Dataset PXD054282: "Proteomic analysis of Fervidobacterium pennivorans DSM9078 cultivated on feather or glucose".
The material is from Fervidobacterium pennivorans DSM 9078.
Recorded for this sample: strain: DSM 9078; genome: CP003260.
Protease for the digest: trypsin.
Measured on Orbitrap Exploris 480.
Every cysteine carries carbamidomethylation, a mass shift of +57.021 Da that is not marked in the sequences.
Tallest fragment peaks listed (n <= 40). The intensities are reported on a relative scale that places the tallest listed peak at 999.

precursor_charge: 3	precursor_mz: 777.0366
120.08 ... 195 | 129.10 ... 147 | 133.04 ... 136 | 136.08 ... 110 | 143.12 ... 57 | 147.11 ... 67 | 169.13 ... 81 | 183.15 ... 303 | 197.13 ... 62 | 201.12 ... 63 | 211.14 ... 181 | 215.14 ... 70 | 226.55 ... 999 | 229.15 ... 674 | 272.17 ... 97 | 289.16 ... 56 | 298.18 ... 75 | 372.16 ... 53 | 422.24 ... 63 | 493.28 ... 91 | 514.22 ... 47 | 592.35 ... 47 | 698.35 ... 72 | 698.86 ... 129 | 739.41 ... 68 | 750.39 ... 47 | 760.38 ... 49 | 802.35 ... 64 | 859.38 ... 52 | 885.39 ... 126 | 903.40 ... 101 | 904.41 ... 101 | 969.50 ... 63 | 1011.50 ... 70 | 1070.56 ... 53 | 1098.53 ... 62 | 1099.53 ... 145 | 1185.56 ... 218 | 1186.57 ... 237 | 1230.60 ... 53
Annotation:
120.08,immonium F
129.10,y1-H2O
133.04,immonium C(cam)
147.11,y1
298.18,int(TPV)
372.16,b3
422.24,y3
493.28,y4
592.35,y5
739.41,y6
802.35,b7
885.39,b8-H2O
903.40,b8
969.50,y8
1070.56,y9
1099.53,b10
Candidate sequences:
1) FSHPADFTPVCTTEFVAFQK (0.99)
Modified residues: only the fixed ones
Calculated mass: 2328.0885 Da
Error: -0.2 ppm
Intensity explained: 28%
Bond coverage: 11 of 19
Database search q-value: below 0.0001
Protein match: Peroxiredoxin (Ferpe_1805, H9UEB5)
Residues: 36-55
Organism: Fervidobacterium pennivorans
Measured neutral mass: 2328.088 Da
Specificity: one end was not made by the enzyme
Order not fixed by the main ion series: F1-H3, P4-F7, P9-V10, T13-E14, F18-Q19